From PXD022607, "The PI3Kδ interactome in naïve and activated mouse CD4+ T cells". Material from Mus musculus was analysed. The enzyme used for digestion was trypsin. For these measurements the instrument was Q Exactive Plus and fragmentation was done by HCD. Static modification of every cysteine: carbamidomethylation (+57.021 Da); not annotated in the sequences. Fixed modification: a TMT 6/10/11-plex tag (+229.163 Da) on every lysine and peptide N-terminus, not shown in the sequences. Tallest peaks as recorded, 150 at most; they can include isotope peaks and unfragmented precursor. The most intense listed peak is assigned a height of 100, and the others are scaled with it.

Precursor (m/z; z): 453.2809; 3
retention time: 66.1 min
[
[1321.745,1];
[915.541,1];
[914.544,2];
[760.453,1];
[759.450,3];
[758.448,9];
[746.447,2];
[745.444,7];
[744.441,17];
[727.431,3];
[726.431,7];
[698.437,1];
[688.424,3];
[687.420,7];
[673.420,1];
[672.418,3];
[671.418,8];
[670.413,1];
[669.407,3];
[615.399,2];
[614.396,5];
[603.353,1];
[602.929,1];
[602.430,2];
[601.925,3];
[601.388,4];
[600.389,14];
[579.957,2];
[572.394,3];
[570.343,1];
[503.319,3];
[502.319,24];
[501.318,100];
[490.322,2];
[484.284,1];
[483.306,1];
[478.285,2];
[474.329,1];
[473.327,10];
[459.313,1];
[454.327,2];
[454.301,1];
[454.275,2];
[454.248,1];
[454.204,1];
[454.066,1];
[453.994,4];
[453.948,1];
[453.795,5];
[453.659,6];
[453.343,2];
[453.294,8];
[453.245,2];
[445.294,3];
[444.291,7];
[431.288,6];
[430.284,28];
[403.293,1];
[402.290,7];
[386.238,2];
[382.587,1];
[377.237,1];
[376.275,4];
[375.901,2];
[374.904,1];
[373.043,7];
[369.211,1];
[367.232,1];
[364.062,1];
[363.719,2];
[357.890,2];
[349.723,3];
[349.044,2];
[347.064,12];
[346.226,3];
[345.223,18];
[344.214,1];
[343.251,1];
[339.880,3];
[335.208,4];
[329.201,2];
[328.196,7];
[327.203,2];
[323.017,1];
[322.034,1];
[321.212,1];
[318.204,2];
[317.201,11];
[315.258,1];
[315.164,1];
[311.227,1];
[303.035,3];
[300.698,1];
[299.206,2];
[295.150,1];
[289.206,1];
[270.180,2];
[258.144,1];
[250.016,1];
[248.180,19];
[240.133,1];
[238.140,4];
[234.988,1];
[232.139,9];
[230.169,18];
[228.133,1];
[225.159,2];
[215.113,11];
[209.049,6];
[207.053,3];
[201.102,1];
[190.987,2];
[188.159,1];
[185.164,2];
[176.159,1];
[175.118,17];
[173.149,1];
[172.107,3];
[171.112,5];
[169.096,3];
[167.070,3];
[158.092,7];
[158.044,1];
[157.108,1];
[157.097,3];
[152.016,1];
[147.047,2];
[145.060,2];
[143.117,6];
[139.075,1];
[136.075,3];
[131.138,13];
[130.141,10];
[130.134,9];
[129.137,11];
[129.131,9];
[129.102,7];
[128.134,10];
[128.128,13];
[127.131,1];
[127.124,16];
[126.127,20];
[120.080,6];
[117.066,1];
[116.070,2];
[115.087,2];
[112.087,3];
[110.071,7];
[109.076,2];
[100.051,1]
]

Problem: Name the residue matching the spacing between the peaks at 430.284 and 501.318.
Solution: Gap: 71.034 | Match: alanine (A) | Residue mass: 71.037

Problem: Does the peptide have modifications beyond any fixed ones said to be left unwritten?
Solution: The answer is no.

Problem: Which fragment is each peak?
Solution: y1 175.118 | y2 232.139 | y3 345.223 | y4 444.291 | y6 614.396 | y7 671.418 | y8 758.448 | b1 317.201 | b2 430.284 | b3 501.318 | b4 600.389 | b5 687.420 | b6 744.441 | b8 914.544 | y1-H2O 157.108 | y1-NH3 158.092 | y2-NH3 215.113 | y3-NH3 328.196 | y5-NH3 484.284 | b3-H2O 483.306 | b5-H2O 669.407 | b6-H2O 726.431 | a1 289.206 | a2 402.290 | a3 473.327 | a4 572.394 | int SG-CO 117.066 | int GV-CO 129.102 | int AV-CO 143.117 | int SG 145.060 | int GV 157.097 | int AV 171.112 | int GLG 228.133 | int AVS-H2O 240.133 | int AVS 258.144 | int LGV 270.180 | int AVSG 315.164 | int GLGV 327.203 | immonium R-NH3 112.087 | intact tag 230.169 | reporter 126.127 | reporter 127.124 | reporter 127.131 | reporter 128.128 | reporter 128.134 | reporter 129.131 | reporter 129.137 | reporter 130.134 | reporter 130.141 | reporter 131.138 | b1+i 318.204 | y3-NH3+i 329.201 | y3+i 346.226 | a2+i 403.293 | b2+i 431.288 | y4+i 445.294 | a3+i 474.329 | b3+i 502.319 | b3+2i 503.319 | b4+i 601.388 | y6+i 615.399 | b5-H2O+i 670.413 | y7+i 672.418 | y7+2i 673.420 | b5+i 688.424 | b6-H2O+i 727.431 | b6+i 745.444 | b6+2i 746.447 | y8+i 759.450 | y8+2i 760.453 | b8+i 915.541

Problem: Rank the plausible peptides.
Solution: SLAVSGLGVIGR 0.99

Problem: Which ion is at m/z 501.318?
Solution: The peak at m/z 501.318 comes from b3, that is, the first 3 residues (SLA), charge 1+.

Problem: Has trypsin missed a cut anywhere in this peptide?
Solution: Count: 0.